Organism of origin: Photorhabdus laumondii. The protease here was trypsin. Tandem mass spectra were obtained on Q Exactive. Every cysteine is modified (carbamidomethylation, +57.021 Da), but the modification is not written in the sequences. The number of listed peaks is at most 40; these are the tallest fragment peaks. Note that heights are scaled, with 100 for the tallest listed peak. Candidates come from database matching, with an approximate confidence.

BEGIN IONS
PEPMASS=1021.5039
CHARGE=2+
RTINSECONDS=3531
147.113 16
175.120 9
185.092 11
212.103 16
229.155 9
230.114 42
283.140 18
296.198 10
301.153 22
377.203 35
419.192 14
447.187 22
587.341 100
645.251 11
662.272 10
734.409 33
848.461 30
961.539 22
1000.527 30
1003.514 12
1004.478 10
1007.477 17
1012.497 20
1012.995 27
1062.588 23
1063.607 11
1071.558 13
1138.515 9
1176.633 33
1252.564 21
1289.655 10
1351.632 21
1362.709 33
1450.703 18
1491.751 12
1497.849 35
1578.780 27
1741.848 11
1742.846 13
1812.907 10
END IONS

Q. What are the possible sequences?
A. QTAYSEWNTLNFPITEK
Conf.: 90%
Also possible: -

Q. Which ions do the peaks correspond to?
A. 147.113 [y1] | 212.103 [b2-H2O] | 230.114 [b2] | 283.140 [b3-H2O] | 301.153 [b3] | 377.203 [y3] | 447.187 [b4-NH3] | 587.341 [y5] | 662.272 [b6-H2O] | 734.409 [y6] | 848.461 [y7] | 961.539 [y8] | 1012.497 [precursor-H2O++] | 1012.995 [precursor-NH3++] | 1062.588 [y9] | 1063.607 [y9 M+1] | 1176.633 [y10] | 1362.709 [y11] | 1491.751 [y12] | 1578.780 [y13] | 1741.848 [y14] | 1742.846 [y14 M+1]

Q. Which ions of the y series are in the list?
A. y1, y3, y5, y6, y7, y8, y9, y10, y11, y12, y13 and y14.

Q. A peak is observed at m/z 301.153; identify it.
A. The peak at m/z 301.153 is b3: the first 3 residues (QTA), charge 1+.

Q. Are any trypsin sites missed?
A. Missed sites: 0.

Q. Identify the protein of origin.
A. Aminotransferase class V-fold PLP-dependent enzyme (GPY51_07080, A0A6L9JPI1), residues 325 to 341.